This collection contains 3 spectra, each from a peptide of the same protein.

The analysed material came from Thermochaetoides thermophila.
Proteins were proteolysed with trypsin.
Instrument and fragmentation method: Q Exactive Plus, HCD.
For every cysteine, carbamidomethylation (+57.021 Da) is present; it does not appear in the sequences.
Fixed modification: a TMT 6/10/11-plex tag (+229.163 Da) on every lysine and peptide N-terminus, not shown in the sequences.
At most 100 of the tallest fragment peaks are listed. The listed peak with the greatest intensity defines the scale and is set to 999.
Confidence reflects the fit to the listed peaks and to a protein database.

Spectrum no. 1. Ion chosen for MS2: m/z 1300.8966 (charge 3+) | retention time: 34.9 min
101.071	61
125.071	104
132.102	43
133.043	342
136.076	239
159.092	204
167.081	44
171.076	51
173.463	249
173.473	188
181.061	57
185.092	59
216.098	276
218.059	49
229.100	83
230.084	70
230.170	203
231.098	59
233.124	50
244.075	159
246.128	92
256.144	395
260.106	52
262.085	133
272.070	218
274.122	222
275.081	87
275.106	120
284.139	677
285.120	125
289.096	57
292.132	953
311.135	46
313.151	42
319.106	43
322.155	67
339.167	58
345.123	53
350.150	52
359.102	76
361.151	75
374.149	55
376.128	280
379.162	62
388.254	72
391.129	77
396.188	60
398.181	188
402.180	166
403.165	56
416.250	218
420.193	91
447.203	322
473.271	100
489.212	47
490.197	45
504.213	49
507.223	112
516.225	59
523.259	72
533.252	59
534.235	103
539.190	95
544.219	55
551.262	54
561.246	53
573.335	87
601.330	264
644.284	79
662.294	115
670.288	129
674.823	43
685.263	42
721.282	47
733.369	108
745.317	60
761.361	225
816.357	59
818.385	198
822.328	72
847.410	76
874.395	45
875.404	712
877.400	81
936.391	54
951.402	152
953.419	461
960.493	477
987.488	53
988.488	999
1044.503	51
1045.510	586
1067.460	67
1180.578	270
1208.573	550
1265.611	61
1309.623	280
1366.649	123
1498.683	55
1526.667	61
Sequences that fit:
* WGQCGGIGYTGCTNCVAGTTCTELNPWYSQCL, probability 99%
Interpreted peaks: y1+ = 132.10, y2+ = 292.13, y3+ = 420.19, y4+ = 507.22, y5+ = 670.29, y7+ = 953.42, y8+ = 1067.46, b1+ = 416.25, b2+ = 473.27, b3+ = 601.33, b4+ = 761.36, b5+ = 818.39, b6+ = 875.40, b7+ = 988.49, b8+ = 1045.51, b9+ = 1208.57, b10+ = 1309.62, b11+ = 1366.65, b12+ = 1526.67, y2-H2O+ = 274.12, y3-H2O+ = 402.18, y3-NH3+ = 403.17, y4-H2O+ = 489.21, y4-NH3+ = 490.20, y7-NH3+ = 936.39, a1+ = 388.25, a3+ = 573.34, a4+ = 733.37, a6+ = 847.41, a7+ = 960.49, a9+ = 1180.58, a12+ = 1498.68, int TN = 216.10, int CG = 218.06, int TE = 231.10, int CT-H2O = 244.08, int PW-CO = 256.14, int CV = 260.11, int CT = 262.09, int NC = 275.08, int PW = 284.14, int QC = 289.10, int TGC = 319.11, int WY-CO = 322.16, int WY = 350.15, int YSQ-H2O = 361.15, int NCV = 374.15, int CTN = 376.13, int YSQ = 379.16, int CTE = 391.13, int NPW = 398.18, int PWY = 447.20, int CTEL = 504.21, int PWYS = 534.24, int YSQC = 539.19, int NPWY = 561.25, int PWYSQ = 662.29, int PWYSQC = 822.33, Q immonium = 101.07, C(cam) immonium = 133.04, Y immonium = 136.08, W immonium = 159.09, intact tag = 230.17

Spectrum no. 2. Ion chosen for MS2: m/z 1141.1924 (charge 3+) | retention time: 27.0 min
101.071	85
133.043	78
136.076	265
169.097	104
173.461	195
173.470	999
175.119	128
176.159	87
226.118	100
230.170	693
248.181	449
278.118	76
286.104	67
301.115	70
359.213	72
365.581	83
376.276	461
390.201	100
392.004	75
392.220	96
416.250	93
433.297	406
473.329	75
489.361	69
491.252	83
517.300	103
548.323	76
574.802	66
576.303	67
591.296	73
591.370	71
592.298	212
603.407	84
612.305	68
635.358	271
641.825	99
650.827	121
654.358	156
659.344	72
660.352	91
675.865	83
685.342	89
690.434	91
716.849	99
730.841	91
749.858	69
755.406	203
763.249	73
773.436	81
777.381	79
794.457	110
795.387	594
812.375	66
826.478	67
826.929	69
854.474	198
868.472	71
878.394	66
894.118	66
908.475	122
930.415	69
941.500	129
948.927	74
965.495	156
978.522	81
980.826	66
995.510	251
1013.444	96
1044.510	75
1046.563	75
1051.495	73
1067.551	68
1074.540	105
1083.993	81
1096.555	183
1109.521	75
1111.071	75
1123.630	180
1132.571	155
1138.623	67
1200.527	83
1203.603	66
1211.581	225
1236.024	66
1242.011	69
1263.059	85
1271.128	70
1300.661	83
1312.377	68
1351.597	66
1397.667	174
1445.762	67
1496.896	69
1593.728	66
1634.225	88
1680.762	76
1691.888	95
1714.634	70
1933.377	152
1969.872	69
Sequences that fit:
* WTHTVSGSTNCYTGNEWDTSICSDGK, probability 99%
Interpreted peaks: y1+ = 376.28, y2+ = 433.30, y3+ = 548.32, y4+ = 635.36, y5+ = 795.39, y6+ = 908.48, y7+ = 995.51, y8+ = 1096.56, y9+ = 1211.58, y10+ = 1397.67, b1+ = 416.25, b2+ = 517.30, b3+ = 654.36, b4+ = 755.41, b5+ = 854.47, b6+ = 941.50, b10+ = 1300.66, b10++ = 650.83, b11++ = 730.84, b12++ = 812.38, y5-H2O+ = 777.38, y13-NH3+ = 1680.76, b8-H2O+ = 1067.55, b10-H2O++ = 641.83, a5+ = 826.48, int GNE = 301.12, C(cam) immonium = 133.04, Y immonium = 136.08, intact tag = 230.17

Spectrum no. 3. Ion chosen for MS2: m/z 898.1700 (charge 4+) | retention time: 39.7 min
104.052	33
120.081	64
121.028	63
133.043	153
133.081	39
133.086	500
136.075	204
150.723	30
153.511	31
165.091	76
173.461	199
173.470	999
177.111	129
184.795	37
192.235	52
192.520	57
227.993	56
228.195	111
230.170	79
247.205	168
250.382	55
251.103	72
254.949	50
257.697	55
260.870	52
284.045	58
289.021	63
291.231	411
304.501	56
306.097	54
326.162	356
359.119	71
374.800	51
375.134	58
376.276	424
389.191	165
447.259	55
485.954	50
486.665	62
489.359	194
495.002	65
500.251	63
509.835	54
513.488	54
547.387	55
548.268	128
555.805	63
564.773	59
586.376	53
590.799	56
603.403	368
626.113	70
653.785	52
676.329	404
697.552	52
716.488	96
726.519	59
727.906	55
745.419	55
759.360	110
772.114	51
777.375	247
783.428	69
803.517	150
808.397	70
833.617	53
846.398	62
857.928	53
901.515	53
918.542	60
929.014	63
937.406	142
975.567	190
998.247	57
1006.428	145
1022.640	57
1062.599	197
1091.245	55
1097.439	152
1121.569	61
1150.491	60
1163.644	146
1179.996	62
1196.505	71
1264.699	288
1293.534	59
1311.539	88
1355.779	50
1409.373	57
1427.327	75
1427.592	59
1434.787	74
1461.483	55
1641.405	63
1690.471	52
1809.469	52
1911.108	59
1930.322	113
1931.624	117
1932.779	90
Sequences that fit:
* SCAQTCCVDGADYSSTYGITTSGDSLNLK, probability 99%
Interpreted peaks: y1+ = 376.28, y2+ = 489.36, y3+ = 603.40, y4+ = 716.49, y5+ = 803.52, y6+ = 918.54, y7+ = 975.57, y8+ = 1062.60, y9+ = 1163.64, y10+ = 1264.70, y12+ = 1434.79, b3+ = 548.27, b4+ = 676.33, b5+ = 777.38, b6+ = 937.41, b7+ = 1097.44, b8+ = 1196.51, b9+ = 1311.54, y3-NH3+ = 586.38, y6-NH3+ = 901.52, b5-H2O+ = 759.36, int DGAD = 359.12, int CVD = 375.13, C(cam) immonium = 133.04, Y immonium = 136.08, intact tag = 230.17

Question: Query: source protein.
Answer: Glucanase (CTHT_0031000, G0S477, Chaetomium thermophilum).

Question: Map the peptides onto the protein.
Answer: WTHTVSGSTNCYTGNEWDTSICSDGK (58-83), SCAQTCCVDGADYSSTYGITTSGDSLNLK (84-112), WGQCGGIGYTGCTNCVAGTTCTELNPWYSQCL (499-530).

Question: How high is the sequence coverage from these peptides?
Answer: That is 87 of 530 residues, so 16%.